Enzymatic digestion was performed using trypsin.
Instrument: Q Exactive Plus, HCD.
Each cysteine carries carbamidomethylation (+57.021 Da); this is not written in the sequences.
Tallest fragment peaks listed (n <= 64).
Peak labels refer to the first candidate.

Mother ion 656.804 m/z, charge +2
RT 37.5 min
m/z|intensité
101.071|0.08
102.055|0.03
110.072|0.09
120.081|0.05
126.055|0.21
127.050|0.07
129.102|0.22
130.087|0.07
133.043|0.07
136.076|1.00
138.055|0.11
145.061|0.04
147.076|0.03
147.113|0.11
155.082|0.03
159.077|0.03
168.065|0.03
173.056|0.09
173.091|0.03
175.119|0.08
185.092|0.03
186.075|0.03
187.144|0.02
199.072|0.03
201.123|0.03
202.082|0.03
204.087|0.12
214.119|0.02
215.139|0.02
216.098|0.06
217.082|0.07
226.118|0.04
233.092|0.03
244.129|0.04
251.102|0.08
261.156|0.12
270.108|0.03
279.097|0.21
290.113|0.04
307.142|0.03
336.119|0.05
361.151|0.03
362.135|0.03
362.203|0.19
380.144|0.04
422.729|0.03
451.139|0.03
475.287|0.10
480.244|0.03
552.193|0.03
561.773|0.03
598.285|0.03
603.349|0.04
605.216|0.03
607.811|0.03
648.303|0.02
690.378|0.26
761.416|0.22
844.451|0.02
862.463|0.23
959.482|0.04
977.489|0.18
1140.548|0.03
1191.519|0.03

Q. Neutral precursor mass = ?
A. The neutral mass is 1311.593 Da, from (m/z − 1.00728) × 2.

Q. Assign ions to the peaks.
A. y1 +K = 147.113; y2 +N = 261.156; y3 +T = 362.203; y4 +L = 475.287; y5 +Q = 603.349; y6 +S = 690.378; y7 +A = 761.416; y8 +T = 862.463; y9 +D = 977.489; y10 +Y = 1140.548; b2 +GD = 173.056; b3 +Y = 336.119; b5 +DT = 552.193; y1-18 = 129.102; y1-17 = 130.087; y2-17 = 244.129; y8-18 = 844.451; y8-18^2 = 422.729; y9-18 = 959.482; y9-18^2 = 480.244; y10-18^2 = 561.773; b6-18 = 605.216; a2 = 145.061; TA-18 internal = 155.082; AS internal = 159.077; TA internal = 173.091; LT-28 internal = 187.144; DT-18 internal = 199.072; LT internal = 215.139; SQ internal = 216.098; DT internal = 217.082; DY-28 internal = 251.102; DY internal = 279.097; YDT-18 internal = 362.135; YDT internal = 380.144; Q immonium = 101.071; Y immonium = 136.076

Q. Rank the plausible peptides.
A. GDYDTASQLTNK (confident)

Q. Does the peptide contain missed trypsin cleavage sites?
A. No.

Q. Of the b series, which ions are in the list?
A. b2, b3 and b5.